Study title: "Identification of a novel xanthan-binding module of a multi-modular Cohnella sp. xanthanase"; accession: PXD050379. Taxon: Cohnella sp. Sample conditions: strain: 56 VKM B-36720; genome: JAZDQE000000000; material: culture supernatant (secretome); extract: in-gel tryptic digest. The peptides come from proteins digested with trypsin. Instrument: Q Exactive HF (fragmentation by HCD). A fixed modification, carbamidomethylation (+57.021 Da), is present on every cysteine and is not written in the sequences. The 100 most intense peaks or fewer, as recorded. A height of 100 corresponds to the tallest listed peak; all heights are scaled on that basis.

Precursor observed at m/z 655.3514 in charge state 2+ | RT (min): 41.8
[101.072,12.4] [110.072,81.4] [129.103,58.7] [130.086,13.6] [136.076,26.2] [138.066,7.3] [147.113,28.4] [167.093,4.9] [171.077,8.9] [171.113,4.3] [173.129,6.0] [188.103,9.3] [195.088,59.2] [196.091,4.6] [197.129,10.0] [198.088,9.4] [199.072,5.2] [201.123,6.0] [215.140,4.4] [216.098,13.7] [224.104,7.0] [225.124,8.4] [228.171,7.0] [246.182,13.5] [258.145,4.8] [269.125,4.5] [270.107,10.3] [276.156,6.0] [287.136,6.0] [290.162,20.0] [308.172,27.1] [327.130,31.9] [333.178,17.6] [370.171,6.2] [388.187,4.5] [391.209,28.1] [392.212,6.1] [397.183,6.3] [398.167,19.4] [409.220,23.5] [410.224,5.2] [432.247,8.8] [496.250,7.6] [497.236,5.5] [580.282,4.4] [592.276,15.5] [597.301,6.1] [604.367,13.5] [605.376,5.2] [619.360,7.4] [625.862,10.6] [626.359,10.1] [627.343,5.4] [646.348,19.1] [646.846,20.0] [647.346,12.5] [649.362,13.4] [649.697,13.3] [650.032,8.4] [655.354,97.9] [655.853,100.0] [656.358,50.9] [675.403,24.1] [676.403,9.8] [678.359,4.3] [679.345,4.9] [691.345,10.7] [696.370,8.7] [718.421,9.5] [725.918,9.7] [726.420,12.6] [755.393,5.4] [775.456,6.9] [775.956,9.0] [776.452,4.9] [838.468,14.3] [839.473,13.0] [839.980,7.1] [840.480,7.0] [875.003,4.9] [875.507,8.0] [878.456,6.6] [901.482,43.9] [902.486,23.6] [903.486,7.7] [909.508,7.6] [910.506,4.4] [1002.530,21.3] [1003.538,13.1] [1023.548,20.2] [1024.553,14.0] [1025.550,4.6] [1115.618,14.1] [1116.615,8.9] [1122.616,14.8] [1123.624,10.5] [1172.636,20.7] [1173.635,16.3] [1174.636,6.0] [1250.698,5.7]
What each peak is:
147.113  y1
276.156  y2
333.178  y3
432.247  y4
592.276  y5
691.345  y6
901.482  y8
1002.530  y9
1115.618  y10
1172.636  y11
195.088  b2
308.172  b3
409.220  b4
619.360  b6
718.421  b7
878.456  b8
129.103  y1-18
130.086  y1-17
258.145  y2-18
290.162  b3-18
391.209  b4-18
167.093  a2
646.348  prec-18^2+
655.354  prec^2+
171.113  int. GL
197.129  int. LT-18
215.140  int. LT
110.072  H immonium
196.091  b2 13C
392.212  b4-18 13C
410.224  b4 13C
646.846  prec-18^2+ 13C
647.346  prec-18^2+ 13C2
655.853  prec^2+ 13C
656.358  prec^2+ 13C2
902.486  y8 13C
903.486  y8 13C2
1003.538  y9 13C
1116.615  y10 13C
1173.635  y11 13C
1174.636  y11 13C2
Peptide candidates:
1) HGLTPIVCVGEK (almost certain, 99%)
Monoisotopic mass: 1308.6860 Da; Error: +1.7 ppm; Matched intensity: 62%; Bonds covered: 10 of 11; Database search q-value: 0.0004; Protein: Triosephosphate isomerase (tpiA, A0ABT6TPL9)